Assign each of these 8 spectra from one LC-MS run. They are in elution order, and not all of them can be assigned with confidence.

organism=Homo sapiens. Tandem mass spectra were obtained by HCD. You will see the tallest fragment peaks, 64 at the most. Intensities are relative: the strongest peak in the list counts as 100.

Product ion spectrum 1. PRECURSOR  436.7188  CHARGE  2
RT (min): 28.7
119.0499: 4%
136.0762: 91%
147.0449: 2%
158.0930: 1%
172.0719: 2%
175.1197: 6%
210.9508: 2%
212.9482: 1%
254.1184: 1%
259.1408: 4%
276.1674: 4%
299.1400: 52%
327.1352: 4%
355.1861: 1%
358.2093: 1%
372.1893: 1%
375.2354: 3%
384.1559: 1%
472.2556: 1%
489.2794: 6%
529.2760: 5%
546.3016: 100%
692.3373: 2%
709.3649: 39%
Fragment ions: 175.12 y1 | 276.17 y2 | 375.24 y3 | 489.28 y4 | 546.30 y5 | 709.36 y6 | 355.19 y6 2+ | 327.14 b2 | 384.16 b3 | 158.09 y1-NH3 | 259.14 y2-NH3 | 358.21 y3-NH3 | 472.26 y4-NH3 | 529.28 y5-NH3 | 692.34 y6-NH3 | 299.14 a2 | 172.07 internal GN | 372.19 internal GNVT | 136.08 immonium Y
Matches:
1) YYGNVTR (99%)
Order taken from the database: none

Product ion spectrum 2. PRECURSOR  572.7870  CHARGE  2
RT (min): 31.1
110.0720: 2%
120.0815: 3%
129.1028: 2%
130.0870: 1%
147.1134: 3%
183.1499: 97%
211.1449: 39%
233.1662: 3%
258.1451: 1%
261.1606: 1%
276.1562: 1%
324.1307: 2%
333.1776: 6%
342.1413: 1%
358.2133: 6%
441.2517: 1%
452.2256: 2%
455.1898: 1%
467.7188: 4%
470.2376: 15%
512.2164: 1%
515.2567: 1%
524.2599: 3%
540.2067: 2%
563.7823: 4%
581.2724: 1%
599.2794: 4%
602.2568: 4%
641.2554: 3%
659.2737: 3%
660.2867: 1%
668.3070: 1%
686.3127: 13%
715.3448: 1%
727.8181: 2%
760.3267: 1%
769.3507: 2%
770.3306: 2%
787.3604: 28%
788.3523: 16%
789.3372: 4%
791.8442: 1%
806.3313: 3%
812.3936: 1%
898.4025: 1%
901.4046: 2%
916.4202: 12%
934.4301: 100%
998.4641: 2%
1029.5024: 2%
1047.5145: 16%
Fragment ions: 147.11 y1 | 276.16 y2 | 333.18 y3 | 470.24 y4 | 599.28 y5 | 686.31 y6 | 787.36 y7 | 934.43 y8 | 467.72 y8 2+ | 1047.51 y9 | 524.26 y9 2+ | 211.14 b2 | 358.21 b3 | 812.39 b7 | 998.46 b9 | 129.10 y1-H2O | 130.09 y1-NH3 | 258.15 y2-H2O | 452.23 y4-H2O | 581.27 y5-H2O | 668.31 y6-H2O | 769.35 y7-H2O | 770.33 y7-NH3 | 916.42 y8-H2O | 1029.50 y9-H2O | 515.26 y9-H2O 2+ | 441.25 b4-H2O | 183.15 a2 | 563.78 prec-H2O 2+ | 233.17 internal IF-CO | 261.16 internal IF | 324.13 internal EHG | 455.19 internal TSEH | 110.07 immonium H | 120.08 immonium F
Matches:
1) PIFTSEHGEK (99%)
Order taken from the database: none

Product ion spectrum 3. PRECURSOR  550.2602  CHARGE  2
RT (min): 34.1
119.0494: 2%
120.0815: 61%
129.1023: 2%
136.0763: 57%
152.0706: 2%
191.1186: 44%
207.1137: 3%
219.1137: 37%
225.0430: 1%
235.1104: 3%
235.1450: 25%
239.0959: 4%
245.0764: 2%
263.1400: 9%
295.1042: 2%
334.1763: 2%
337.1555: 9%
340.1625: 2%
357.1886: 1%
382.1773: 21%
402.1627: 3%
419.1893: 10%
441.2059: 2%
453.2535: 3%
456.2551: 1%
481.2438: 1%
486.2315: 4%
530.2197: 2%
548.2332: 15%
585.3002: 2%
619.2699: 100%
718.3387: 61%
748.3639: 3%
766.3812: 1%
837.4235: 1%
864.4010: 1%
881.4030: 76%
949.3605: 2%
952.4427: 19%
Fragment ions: 419.19 y3 | 548.23 y4 | 619.27 y5 | 718.34 y6 | 881.40 y7 | 441.21 y7 2+ | 952.44 y8 | 219.11 b2 | 382.18 b3 | 481.24 b4 | 837.42 b7 | 245.08 y2-H2O | 402.16 y3-NH3 | 530.22 y4-H2O | 191.12 a2 | 453.25 a4 | 207.11 internal AY-CO | 235.11 internal AY | 235.15 internal YV-CO | 263.14 internal YV | 334.18 internal AYV | 357.19 internal AER | 456.26 internal VAER | 486.23 internal AERE | 120.08 immonium F | 136.08 immonium Y
Matches:
1) FAYVAERED (99%)
Order taken from the database: E8-D9

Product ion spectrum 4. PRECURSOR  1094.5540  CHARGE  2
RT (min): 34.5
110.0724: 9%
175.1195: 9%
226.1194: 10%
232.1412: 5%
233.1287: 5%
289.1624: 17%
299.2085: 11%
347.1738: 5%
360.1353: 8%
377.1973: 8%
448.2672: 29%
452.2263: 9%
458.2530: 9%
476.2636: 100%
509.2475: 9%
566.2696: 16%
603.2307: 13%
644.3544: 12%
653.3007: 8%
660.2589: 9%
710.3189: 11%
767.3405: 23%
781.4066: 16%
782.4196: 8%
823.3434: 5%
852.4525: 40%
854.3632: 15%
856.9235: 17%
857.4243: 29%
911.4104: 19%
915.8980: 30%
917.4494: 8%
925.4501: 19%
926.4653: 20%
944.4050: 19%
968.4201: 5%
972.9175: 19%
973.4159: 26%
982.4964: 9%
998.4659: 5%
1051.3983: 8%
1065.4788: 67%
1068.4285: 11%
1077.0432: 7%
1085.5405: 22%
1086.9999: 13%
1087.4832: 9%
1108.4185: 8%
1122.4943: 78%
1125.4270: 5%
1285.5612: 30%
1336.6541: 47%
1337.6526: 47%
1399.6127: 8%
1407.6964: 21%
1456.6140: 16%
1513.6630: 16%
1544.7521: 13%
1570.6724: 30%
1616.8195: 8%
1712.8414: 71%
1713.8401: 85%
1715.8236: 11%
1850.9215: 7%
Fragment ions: 175.12 y1 | 232.14 y2 | 998.47 y10 | 1336.65 y13 | 1407.70 y14 | 1544.75 y15 | 1712.84 y17 | 856.92 y17 2+ | 925.45 y18 2+ | 226.12 b3 | 476.26 b5 | 644.35 b7 | 781.41 b8 | 852.45 b9 | 458.25 b5-H2O | 926.47 b19-H2O 2+ | 448.27 a5 | 1085.54 prec-H2O 2+ | 377.20 internal PAHA | 110.07 immonium H | 857.42 y17 2+ iso1 | 1337.65 y13 iso1 | 1713.84 y17 iso1
Matches:
1) GPALHPAHAPQISYTGPSSSGR (90%)
Order taken from the database: G1-A3, P6-A7, P10-I12, S13-S20

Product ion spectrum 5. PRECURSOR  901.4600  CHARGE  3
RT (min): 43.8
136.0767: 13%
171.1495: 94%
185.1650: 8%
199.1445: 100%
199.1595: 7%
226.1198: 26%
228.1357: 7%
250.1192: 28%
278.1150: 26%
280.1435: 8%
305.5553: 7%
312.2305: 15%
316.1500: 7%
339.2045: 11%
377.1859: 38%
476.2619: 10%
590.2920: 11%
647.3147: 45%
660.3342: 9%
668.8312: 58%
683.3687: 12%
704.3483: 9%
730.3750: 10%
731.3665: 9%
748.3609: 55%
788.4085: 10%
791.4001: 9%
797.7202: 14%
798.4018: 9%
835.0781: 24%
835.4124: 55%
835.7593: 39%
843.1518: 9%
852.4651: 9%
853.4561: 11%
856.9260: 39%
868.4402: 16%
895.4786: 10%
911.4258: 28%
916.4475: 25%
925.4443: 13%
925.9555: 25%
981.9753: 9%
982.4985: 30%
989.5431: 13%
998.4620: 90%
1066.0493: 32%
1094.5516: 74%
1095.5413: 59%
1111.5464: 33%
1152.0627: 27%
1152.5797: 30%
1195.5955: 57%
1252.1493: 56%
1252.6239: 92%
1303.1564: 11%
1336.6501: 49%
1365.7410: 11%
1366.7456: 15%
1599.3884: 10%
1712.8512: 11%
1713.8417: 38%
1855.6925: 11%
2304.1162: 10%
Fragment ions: 590.29 y6 | 647.31 y7 | 748.36 y8 | 911.43 y9 | 998.46 y10 | 1111.55 y11 | 1336.65 y13 | 668.83 y13 2+ | 704.35 y14 2+ | 1712.85 y17 | 856.93 y17 2+ | 925.44 y18 2+ | 1066.05 y21 2+ | 1094.55 y22 2+ | 1152.06 y23 2+ | 1195.60 y24 2+ | 199.14 b2 | 312.23 b3 | 989.54 b10 | 1365.74 b14 | 683.37 b14 2+ | 852.47 b17 2+ | 916.45 y18-H2O 2+ | 171.15 a2 | 226.12 internal PQ | 280.14 internal AHA | 316.15 internal LSD | 339.20 internal PQI | 136.08 immonium Y | 1366.75 b14 iso1 | 1713.84 y17 iso1
Matches:
1) VVLSDGPALHPAHAPQISYTGPSSSGR as its M+1 isotope (90%)
Order taken from the database: P7-L9, P11-H13, P15-Q16, P22-R27

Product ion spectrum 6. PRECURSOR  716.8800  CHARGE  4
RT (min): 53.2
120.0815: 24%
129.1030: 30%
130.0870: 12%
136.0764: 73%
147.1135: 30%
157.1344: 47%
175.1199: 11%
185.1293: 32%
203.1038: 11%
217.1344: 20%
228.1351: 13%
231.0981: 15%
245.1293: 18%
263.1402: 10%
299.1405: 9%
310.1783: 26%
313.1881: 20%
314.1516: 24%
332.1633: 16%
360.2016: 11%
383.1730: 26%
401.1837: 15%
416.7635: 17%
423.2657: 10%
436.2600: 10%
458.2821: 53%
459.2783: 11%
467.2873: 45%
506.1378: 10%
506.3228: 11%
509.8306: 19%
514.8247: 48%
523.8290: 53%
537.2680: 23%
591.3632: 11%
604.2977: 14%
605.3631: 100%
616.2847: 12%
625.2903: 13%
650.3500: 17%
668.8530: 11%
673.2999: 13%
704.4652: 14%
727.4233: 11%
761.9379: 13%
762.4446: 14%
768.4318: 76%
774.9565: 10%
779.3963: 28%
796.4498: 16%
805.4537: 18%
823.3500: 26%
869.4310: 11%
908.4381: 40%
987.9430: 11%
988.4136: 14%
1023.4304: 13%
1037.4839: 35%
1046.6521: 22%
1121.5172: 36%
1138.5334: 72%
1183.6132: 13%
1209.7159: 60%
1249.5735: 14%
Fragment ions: 147.11 y1 | 537.27 y4 | 650.35 y5 | 779.40 y6 | 908.44 y7 | 1037.48 y8 | 1138.53 y9 | 506.32 b4 | 704.47 b6 | 416.76 b7 2+ | 467.29 b8 2+ | 1046.65 b9 | 523.83 b9 2+ | 1209.72 b10 | 605.36 b10 2+ | 436.26 b11 3+ | 727.42 b12 2+ | 129.10 y1-H2O | 130.09 y1-NH3 | 458.28 b8-H2O 2+ | 514.82 b9-H2O 2+ | 761.94 b13-H2O 2+ | 805.45 b14-H2O 2+ | 203.10 internal TE-CO | 217.13 internal PF-CO | 228.14 internal VQ | 231.10 internal TE | 245.13 internal PF | 314.15 internal PFS-H2O | 332.16 internal PFS | 120.08 immonium F | 136.08 immonium Y | 762.44 b13-H2O 2+ iso1
Matches:
1) RVLHVVQTLYPFSSVTEEELNFEK (99%)
Order taken from the database: R1-H4, S13-V15, N21-E23

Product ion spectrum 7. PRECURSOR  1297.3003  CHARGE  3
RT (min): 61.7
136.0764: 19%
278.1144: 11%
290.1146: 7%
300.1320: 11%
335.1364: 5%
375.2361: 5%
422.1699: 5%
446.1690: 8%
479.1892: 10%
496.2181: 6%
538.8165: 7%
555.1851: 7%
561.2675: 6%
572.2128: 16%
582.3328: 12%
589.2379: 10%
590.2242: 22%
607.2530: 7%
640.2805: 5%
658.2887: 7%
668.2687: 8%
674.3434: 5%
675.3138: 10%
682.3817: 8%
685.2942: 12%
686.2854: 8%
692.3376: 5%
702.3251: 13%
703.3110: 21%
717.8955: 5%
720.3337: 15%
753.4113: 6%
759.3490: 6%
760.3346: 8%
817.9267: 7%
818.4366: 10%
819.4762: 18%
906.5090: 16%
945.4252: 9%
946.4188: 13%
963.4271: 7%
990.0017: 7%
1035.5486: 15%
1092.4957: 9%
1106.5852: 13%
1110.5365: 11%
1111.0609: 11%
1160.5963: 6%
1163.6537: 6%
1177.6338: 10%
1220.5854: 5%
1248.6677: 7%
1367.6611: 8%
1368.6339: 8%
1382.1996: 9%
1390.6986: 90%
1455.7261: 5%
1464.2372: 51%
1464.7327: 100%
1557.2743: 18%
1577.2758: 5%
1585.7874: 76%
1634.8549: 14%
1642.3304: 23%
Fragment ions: 1390.70 y26 2+ | 1464.24 y27 2+ | 1557.27 y28 2+ | 1585.79 y29 2+ | 1642.33 y30 2+ | 422.17 b4 | 479.19 b5 | 607.25 b6 | 720.33 b7 | 1382.20 y26-NH3 2+ | 1455.73 y27-NH3 2+ | 1577.28 y29-NH3 2+ | 290.11 b3-H2O | 589.24 b6-H2O | 590.22 b6-NH3 | 702.33 b7-H2O | 703.31 b7-NH3 | 759.35 b8-H2O | 760.33 b8-NH3 | 945.43 b9-H2O | 946.42 b9-NH3 | 1092.50 b10-H2O | 278.11 internal YN | 300.13 internal NGQ | 335.14 internal YNG | 136.08 immonium Y | 1464.73 y27 2+ iso1
Matches:
1) GSYNGQIGWFPSN[Deamidated]YVLEEVDEAAAESPSFLSLRKGA (60%)
2) another sequence or form (40%)

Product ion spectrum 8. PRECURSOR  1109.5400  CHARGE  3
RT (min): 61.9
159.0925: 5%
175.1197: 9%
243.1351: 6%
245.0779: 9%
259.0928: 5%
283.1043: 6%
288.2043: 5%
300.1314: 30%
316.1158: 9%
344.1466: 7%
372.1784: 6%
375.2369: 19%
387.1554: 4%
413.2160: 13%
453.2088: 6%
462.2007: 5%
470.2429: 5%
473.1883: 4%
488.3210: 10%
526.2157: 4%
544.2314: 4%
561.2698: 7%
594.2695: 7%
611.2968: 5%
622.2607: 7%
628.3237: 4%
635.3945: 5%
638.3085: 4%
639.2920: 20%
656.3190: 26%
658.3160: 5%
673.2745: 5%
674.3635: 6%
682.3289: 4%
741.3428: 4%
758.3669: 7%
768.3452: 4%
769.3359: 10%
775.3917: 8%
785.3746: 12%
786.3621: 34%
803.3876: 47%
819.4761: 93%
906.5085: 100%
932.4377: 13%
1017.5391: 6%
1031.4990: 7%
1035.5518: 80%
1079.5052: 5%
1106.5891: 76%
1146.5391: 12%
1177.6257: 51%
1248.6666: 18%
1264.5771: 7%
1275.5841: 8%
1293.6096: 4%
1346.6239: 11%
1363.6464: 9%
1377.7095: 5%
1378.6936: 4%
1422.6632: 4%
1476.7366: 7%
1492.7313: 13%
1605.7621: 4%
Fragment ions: 175.12 y1 | 288.20 y2 | 375.24 y3 | 488.32 y4 | 635.39 y5 | 819.48 y7 | 906.51 y8 | 1035.55 y9 | 1106.59 y10 | 1177.63 y11 | 1248.67 y12 | 1377.71 y13 | 1492.73 y14 | 300.13 b3 | 413.22 b4 | 470.24 b5 | 656.32 b6 | 803.39 b7 | 1264.58 b11 | 1363.65 b12 | 1476.74 b13 | 1017.54 y9-H2O | 283.10 b3-NH3 | 453.21 b5-NH3 | 638.31 b6-H2O | 639.29 b6-NH3 | 785.37 b7-H2O | 786.36 b7-NH3 | 1346.62 b12-NH3 | 628.32 a6 | 775.39 a7 | 243.14 internal LE | 245.08 internal DE | 259.09 internal EE | 316.12 internal DEA | 344.15 internal EVD | 372.18 internal LEE | 387.16 internal DEAA | 462.20 internal PSNY | 473.19 internal EEVD | 561.27 internal PSNYV | 159.09 immonium W
Matches:
1) NGQIGWFPSNYVLEEVDEAAAESPSFLSLR as its M+1 isotope (90%)
Order taken from the database: N1-Q3, P8-Y11, E14-V16, P24-S25